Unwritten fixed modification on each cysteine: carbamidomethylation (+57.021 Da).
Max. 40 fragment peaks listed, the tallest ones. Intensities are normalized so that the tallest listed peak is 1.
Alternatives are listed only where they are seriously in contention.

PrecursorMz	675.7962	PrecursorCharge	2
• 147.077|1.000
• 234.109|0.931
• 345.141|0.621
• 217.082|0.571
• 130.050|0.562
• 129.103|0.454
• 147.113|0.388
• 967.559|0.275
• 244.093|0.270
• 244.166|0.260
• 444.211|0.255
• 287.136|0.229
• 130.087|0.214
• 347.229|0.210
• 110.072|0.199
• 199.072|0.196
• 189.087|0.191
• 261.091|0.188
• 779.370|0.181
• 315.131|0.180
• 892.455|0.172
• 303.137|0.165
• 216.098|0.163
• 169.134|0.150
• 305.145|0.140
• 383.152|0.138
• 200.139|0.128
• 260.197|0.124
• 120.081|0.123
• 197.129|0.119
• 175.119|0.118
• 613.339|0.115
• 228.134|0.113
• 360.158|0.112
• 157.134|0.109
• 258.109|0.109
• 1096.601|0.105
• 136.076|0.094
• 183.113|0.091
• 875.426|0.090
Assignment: SEQVMEVDGAASQ
Reliability: 0.99
Other possibilities: nothing close
Modifications: none
Chemical formula: C53H87N15O24S
Calculated monoisotopic mass: 1349.5769 Da
Matched intensity: 60%
Bonds covered: 6 of 12
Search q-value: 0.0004
Precursor neutral mass: 1349.578 Da
Annotated peaks:
ion	m/z
y1	147.077
y2	234.109
b3	345.141
b2	217.082
y1-NH3	130.050
internal DGA	244.093
b4	444.211
y3-H2O	287.136
b2-H2O	199.072
a2	189.087
internal ME	261.091
internal DGAA	315.131
y2-H2O	216.098
y3	305.145
internal QV-CO	200.139
internal QV	228.134
internal VME	360.158
internal EQ	258.109

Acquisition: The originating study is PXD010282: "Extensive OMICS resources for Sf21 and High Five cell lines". The study covers Spodoptera frugiperda and Trichoplusia ni. Sample conditions: strain: Sf21; material: cells; extract: tryptic peptides, high pH reversed-phase prefractionated; method: MaxQuant Andromeda peak list, HCD FTMS. Digested with trypsin. Charge deconvolution was applied to those fragments whose charge was readable.